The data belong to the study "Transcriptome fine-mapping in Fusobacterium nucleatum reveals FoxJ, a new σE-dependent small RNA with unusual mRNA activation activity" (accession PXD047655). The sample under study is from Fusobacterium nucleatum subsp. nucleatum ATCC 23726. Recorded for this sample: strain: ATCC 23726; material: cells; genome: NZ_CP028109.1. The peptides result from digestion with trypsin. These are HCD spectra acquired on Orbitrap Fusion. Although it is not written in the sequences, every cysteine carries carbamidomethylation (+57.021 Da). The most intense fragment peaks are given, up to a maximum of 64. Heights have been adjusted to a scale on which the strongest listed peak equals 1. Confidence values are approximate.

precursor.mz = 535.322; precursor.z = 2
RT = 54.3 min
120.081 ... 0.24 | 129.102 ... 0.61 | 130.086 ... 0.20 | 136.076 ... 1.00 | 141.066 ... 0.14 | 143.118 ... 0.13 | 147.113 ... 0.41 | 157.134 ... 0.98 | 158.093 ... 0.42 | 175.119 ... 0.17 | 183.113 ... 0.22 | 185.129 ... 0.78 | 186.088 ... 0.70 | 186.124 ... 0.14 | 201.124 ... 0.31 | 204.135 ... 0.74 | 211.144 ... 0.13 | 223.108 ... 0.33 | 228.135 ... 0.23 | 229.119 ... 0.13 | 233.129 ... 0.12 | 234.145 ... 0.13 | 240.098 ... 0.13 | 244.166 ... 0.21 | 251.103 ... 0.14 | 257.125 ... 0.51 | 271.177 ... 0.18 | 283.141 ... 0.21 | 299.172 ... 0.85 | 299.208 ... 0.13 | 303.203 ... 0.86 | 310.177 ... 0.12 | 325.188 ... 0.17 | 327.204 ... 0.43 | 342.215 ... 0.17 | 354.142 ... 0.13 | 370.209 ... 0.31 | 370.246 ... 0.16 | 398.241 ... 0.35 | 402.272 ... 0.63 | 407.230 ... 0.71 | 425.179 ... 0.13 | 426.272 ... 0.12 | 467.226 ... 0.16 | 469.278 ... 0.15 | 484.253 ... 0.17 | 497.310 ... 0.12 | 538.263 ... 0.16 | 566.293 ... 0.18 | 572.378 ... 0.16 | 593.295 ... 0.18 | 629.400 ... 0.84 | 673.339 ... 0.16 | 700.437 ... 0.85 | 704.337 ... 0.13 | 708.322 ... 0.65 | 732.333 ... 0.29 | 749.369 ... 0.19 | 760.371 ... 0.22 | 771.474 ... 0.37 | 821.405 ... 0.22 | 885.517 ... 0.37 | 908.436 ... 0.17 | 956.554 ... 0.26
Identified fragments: 147.11 y1; 204.14 y2; 303.20 y3; 402.27 y4; 572.38 y6; 629.40 y7; 700.44 y8; 771.47 y9; 885.52 y10; 956.55 y11; 185.13 b2; 299.17 b3; 370.21 b4; 129.10 y1-H2O; 130.09 y1-NH3; 186.12 y2-H2O; 538.26 b7-NH3; 157.13 a2; 271.18 a3; 342.22 a4; 158.09 internal-AN-CO; 186.09 internal-AN; 228.14 internal-GGI; 257.13 internal-ANA; 327.20 internal-GGIV
Proposed peptide: IANAAGGIVVGK, 99%
Elemental formula: C47H84N14O14
Intensity explained: 58%
Backbone bonds with an ion: 10 of 11
Source protein: Bifunctional protein RfaE, domain I (rfaE, D5RFR1)
Location: 288-299
Taxon: Fusobacterium nucleatum
Observed mass: 1068.629 Da
Stretches of unproven order: G7-I8